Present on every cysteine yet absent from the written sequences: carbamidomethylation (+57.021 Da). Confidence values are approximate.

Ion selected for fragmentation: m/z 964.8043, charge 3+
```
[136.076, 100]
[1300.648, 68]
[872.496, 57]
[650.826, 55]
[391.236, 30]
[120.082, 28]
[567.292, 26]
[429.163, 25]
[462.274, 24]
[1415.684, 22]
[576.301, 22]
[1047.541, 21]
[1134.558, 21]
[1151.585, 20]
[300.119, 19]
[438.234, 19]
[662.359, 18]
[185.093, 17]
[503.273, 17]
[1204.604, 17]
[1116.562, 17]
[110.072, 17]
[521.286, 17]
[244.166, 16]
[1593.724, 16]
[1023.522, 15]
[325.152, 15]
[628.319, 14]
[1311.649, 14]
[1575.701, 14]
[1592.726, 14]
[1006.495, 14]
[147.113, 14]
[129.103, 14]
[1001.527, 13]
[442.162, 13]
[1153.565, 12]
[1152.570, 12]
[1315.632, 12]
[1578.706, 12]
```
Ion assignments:
y(1) 147.113
y(3) 391.236
y(4) 462.274
y(6) 662.359
y(8) 872.496
y(9) 1001.527
y(10) 1116.562
y(12) 1300.648
y(12)^2 650.826
y(13) 1415.684
y(14) 1578.706
b(5) 521.286
b(9) 1023.522
b(10) 1151.585
b(10)^2 576.301
b(13) 1592.726
y(1)-H2O 129.103
b(5)-H2O 503.273
b(9)-NH3 1006.495
b(10)-NH3 1134.558
b(10)-H2O^2 567.292
b(13)-NH3 1575.701
int(PS) 185.093
int(DPS) 300.119
int(PSDE) 429.163
int(YYD) 442.162
imm. H 110.072
imm. F 120.082
imm. Y 136.076
b(13) isotope 1593.724
Hits:
1) QALAHPYLEQYYDPSDEPIAEAPFK	0.99
Modified residues: none; Calculated monoisotopic mass: 2891.3654 Da; Precursor mass error: +8.9 ppm; Protein: Mitogen-activated protein kinase 1 (MAPK1, P28482); Protein positions: 306-330; Taxon: Homo sapiens; Order not shown by the fragments: Q1-H5, P6-E9, P14-S15, P18-I19, A20-E21, P23-F24

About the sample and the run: Taxonomy: Homo sapiens. Sample conditions: method: Q Exactive, LC-MS/MS. Fragmentation by HCD.